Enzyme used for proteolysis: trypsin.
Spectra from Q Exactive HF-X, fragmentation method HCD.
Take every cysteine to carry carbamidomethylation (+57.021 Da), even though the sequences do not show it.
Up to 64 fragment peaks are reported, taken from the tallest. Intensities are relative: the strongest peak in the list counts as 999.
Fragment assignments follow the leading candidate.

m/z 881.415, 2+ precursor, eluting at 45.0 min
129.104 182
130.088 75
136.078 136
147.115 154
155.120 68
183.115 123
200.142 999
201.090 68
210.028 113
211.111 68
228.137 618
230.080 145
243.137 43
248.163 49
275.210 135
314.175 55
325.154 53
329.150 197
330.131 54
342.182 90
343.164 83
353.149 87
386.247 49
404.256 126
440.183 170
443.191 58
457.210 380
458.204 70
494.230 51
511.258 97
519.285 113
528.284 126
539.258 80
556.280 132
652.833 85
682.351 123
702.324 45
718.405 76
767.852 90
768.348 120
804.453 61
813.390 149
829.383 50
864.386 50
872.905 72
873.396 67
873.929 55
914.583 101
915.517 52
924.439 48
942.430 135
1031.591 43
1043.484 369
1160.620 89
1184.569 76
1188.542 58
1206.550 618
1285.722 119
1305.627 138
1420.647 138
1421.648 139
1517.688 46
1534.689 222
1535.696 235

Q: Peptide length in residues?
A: Peptide length = 14 residues.

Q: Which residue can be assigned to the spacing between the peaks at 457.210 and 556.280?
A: Spacing 99.070 -> valine (V), residue mass 99.068.

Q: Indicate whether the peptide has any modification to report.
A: No, none to report.

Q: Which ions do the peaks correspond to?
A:
y(1)-H2O 129.10
y(1)-NH3 130.09
Imm-Y 136.08
y(1) 147.12
a(2) 200.14
b(2)-NH3 211.11
b(2) 228.14
ND internal 230.08
y(2) 275.21
b(3)-NH3 325.15
NDV internal 329.15
b(3) 342.18
LND internal 343.16
y(3)-H2O 386.25
y(3) 404.26
b(4)-NH3 440.18
b(4) 457.21
y(4) 519.29
a(5) 528.28
b(5)-NH3 539.26
b(5) 556.28
y(5) 682.35
b(6)-NH3 702.32
y(12)(2+) 767.85
y(12)(2+) iso1 768.35
y(6) 813.39
prec-NH3(2+) 872.91
y(7) 942.43
y(8) 1043.48
y(9)-H2O 1188.54
y(9) 1206.55
y(10) 1305.63
y(11) 1420.65
y(11) iso1 1421.65
y(12) 1534.69
y(12) iso1 1535.70

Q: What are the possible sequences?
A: NLNDVYTEMYDEKK 0.99

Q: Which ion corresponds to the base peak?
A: The signal at m/z 200.142 corresponds to a(2), namely the first 2 residues (NL), charge 1+, minus CO.

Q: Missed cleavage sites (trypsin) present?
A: Missed sites: 1, after K13.

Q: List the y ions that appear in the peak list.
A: y1, y2, y3, y4, y5, y6, y7, y8, y9, y10, y11 and y12.